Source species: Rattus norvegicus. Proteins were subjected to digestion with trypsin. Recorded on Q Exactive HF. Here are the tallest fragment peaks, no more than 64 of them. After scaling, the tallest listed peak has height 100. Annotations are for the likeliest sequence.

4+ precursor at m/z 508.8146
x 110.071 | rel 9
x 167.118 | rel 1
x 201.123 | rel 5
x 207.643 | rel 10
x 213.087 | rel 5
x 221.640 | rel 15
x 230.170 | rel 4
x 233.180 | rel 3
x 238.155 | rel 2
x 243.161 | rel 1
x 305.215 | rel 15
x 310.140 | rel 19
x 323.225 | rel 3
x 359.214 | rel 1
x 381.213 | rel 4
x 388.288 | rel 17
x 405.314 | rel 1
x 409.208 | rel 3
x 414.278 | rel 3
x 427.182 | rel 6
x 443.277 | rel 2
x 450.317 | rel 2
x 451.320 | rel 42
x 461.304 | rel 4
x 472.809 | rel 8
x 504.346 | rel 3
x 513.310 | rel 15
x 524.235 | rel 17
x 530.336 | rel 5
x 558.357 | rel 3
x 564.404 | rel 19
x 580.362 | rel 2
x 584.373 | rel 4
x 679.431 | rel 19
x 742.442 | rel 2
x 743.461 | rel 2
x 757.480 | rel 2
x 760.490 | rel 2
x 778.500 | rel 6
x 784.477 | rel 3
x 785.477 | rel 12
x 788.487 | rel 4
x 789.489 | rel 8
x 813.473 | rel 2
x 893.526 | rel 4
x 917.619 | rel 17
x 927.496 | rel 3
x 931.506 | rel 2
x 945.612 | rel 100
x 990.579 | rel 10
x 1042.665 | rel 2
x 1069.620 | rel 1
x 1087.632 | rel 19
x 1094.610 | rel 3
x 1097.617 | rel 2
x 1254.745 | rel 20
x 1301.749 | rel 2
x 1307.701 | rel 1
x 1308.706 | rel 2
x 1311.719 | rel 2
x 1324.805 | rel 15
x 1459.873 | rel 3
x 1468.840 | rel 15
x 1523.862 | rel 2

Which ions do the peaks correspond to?
451.320 → y1+ +K[+304.2071]
564.404 → y2+ +L
679.431 → y3+ +D
778.500 → y4+ +V
893.526 → y5+ +D
990.579 → y6+ +P
1087.632 → y7+ +P
221.640 → b1++ +[+304.2071]-H
513.310 → b2+ +A
945.612 → b3+ +K[+304.2071]
1042.665 → b4+ +P
1254.745 → b6+ +PD
1468.840 → b8+ +VD
760.490 → y4-H2O+
1069.620 → y7-H2O+
414.278 → a1+
917.619 → a3+
213.087 → internal-PD
310.140 → internal-PPD
409.208 → internal-PPDV
427.182 → internal-PDVD
504.346 → internal-AK[+304.2071]
524.235 → internal-PPDVD
742.442 → internal-K[+304.2071]PPD
110.071 → imm H
305.215 → intact tag

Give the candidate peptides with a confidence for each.
[+304.2071]-HAK[+304.2071]PPDVDLK[+304.2071]
How sure: almost certain, 99%

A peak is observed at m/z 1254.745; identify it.
Peak m/z 1254.745 -> b6+: the first 6 residues (HAKPPD), charge 1+.

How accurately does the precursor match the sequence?
The theoretical value, m/z 508.8147, yields a relative error of -0.3 ppm.

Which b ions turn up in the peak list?
b1, b2, b3, b4, b6 and b8.